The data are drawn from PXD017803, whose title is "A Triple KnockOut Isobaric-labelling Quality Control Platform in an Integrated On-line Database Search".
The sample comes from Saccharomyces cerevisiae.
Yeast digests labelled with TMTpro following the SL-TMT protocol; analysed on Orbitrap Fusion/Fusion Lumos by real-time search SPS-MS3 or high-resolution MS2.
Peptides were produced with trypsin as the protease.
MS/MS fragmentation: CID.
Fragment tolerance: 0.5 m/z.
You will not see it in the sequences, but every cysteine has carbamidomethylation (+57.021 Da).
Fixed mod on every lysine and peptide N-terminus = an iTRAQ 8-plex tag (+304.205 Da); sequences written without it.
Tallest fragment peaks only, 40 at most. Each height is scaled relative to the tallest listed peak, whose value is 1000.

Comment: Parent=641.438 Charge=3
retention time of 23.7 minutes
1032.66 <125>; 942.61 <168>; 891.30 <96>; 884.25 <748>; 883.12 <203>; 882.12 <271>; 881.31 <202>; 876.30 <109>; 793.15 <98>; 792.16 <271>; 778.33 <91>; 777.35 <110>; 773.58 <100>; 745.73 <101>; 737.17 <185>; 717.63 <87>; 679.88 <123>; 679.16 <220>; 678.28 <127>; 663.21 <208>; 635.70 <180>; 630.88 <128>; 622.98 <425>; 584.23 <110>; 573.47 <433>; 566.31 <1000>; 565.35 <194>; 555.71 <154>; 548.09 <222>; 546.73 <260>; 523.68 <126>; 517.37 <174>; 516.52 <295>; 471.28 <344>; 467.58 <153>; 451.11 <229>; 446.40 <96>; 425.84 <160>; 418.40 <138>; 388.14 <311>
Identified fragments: 451.11 -> y1+; 565.35 -> y2+; 678.28 -> y3+; 777.35 -> y4+; 418.40 -> b1+; 425.84 -> b2++; 573.47 -> b5++; 622.98 -> b6++; 679.88 -> b7++; 635.70 -> precursor-H2O+++
Peptide call: IKPVVVINK
Confidence in the match: 0.99
Matched intensity: 24% | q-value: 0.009 | Protein's organism: Saccharomyces cerevisiae | Measured neutral mass: 1921.292 Da | Order taken from the database: P3-V5